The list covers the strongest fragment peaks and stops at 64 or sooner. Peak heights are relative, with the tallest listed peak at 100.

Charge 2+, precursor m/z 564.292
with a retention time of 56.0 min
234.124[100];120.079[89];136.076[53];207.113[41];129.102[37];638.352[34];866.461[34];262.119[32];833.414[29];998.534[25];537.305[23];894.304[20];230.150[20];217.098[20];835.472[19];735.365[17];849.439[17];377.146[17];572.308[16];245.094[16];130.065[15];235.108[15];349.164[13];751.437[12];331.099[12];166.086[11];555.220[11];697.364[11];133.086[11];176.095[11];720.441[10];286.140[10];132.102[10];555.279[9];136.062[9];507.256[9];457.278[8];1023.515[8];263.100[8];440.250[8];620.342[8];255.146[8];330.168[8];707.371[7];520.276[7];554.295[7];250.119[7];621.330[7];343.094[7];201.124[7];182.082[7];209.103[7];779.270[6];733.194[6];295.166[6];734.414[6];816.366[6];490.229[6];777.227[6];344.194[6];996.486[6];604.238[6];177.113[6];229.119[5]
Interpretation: NFDLTKNYL (0.99)
Modified residues: none | Matched intensity: 57% | Bonds covered: 6 of 8 | Protein: Nck-associated protein 1 (NCKAP1, Q9Y2A7) | Residues: 126-134 | Measured neutral mass: 1126.569 Da | Residues the ladder does not order: N1-F2, K6-N7
Fragment ions: imm(F) 120.079, y1 132.102, imm(Y) 136.076, int(DL-CO) 201.124, int(DL) 229.119, int(TK) 230.150, a2 234.124, b2-NH3 245.094, b2 262.119, y2 295.166, int(DLT) 330.168, int(TKN) 344.194, b3 377.146, int(LTKN) 457.278, b4 490.229, int(TKNY) 507.256, y4-NH3 520.276, y4 537.305, parent-H2O(2+) 555.279, y5-H2O 620.342, y5-NH3 621.330, y5 638.352, y6-NH3 734.414, y6 751.437, b7 833.414, y7-NH3 849.439, y7 866.461, b8 996.486

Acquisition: Derived from Homo sapiens. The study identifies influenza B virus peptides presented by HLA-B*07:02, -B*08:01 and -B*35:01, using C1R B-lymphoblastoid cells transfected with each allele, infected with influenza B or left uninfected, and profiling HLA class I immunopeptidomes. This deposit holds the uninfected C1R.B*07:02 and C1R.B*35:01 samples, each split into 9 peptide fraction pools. Experimental condition: strain: C1R.B*35:01; material: B-lymphoblastoid cells; genotype: transfected with HLA-B*35:01; treatment: uninfected; extract: HLA class I peptides immunopurified with W6/32 antibody; fraction: pool 3. The spectra come from peptides that were not subjected to protease digestion. The instrument used was Q Exactive.